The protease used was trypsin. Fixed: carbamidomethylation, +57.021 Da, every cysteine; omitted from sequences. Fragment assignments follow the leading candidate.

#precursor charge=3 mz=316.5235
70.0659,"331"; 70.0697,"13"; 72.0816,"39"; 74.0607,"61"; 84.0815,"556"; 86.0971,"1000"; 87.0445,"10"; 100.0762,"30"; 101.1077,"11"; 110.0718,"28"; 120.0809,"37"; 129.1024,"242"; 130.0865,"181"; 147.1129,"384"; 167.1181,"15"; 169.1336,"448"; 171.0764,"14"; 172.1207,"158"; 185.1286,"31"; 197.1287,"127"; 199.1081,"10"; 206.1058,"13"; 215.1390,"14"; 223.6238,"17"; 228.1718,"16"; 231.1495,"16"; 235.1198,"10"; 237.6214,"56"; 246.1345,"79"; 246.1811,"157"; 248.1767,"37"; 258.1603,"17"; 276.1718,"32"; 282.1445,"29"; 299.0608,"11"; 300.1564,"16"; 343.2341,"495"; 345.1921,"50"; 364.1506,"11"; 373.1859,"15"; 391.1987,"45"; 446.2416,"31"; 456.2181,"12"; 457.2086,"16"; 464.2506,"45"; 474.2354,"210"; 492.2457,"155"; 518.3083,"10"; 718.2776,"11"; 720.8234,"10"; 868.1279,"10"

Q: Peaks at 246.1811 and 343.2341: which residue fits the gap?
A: The step is 97.0530; proline (P) has residue mass 97.0528 and matches it.

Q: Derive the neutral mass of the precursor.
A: First m/z − 1.00728, then × 3: 946.549 Da.

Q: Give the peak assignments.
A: 86.0971 -> L/I immonium, 84.0815 -> K-NH3 immonium, 343.2341 -> y3, 169.1336 -> int PV-CO, 147.1129 -> y1, 70.0659 -> P immonium, 129.1024 -> y1-H2O, 474.2354 -> b4-H2O, 130.0865 -> y1-NH3, 172.1207 -> y3++, 246.1811 -> y2, 492.2457 -> b4, 197.1287 -> int PV, 74.0607 -> y1++, 237.6214 -> b4-H2O++, 464.2506 -> a4, 391.1987 -> b3, 72.0816 -> V immonium, 120.0809 -> F immonium, 248.1767 -> a2, 276.1718 -> b2, 258.1603 -> b2-H2O, 228.1718 -> y2-H2O, 373.1859 -> b3-H2O, 215.1390 -> int TL, 364.1506 -> int FDT, 101.1077 -> a1

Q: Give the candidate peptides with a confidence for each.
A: KFDTLPVK (high, 99%)

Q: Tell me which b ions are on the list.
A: b2, b3 and b4.

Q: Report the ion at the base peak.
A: The signal at m/z 86.0971 is annotated L/I immonium: the immonium ion of leucine or isoleucine.